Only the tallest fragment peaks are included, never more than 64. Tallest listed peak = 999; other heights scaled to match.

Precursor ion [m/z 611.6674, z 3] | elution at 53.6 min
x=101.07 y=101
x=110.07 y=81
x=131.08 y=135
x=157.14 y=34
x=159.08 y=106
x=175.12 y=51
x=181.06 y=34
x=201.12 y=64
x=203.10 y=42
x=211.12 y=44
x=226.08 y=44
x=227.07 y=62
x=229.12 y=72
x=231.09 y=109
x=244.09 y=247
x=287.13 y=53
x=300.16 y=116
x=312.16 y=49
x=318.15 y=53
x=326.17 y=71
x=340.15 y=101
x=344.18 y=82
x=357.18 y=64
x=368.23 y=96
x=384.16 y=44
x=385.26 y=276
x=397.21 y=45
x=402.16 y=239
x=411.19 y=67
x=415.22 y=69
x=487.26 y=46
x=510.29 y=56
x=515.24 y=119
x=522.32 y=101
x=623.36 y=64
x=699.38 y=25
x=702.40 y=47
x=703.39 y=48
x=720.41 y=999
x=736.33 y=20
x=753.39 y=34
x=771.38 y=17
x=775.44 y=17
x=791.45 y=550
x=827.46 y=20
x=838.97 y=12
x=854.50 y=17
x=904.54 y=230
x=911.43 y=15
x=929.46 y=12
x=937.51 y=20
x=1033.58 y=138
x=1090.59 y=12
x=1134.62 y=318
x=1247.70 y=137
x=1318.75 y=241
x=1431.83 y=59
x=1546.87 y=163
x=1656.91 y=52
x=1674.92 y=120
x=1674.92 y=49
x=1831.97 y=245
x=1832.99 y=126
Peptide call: SAQDIALTELAPTHPIR (almost certain, 99%)
Modifications: none; Formula: C80H133N23O26; Explained intensity: 79%; Backbone bonds with an ion: 13 of 16; Precursor neutral mass: 1831.980 Da; Order taken from the database: S1-A2, P15-R17
Interpreted peaks: 720.41 y6, 791.45 y7, 1134.62 y10, 385.26 y3, 244.09 int QD, 1318.75 y12, 402.16 b4, 904.54 y8, 1546.87 y14, 1033.58 y9, 1247.70 y11, 131.08 a2, 1832.99 precursor, 1674.92 y15, 515.24 b5, 300.16 int DIA, 159.08 b2, 522.32 y4, 101.07 Q immonium, 368.23 y3-NH3, 344.18 int LTE, 110.07 H immonium, 229.12 int DI, 623.36 y5, 201.12 int DI-CO, 357.18 int QDI, 1431.83 y13, 287.13 b3, 1656.91 y15-H2O, 703.39 y6-NH3, 702.40 y6-H2O, 384.16 b4-H2O, 699.38 b7, 911.43 b9-H2O, 929.46 b9

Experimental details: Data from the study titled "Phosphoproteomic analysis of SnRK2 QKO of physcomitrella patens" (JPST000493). Sample conditions: organism: Physcomitrella patens. Proteins were subjected to digestion with trypsin. Data were collected on TripleTOF 5600.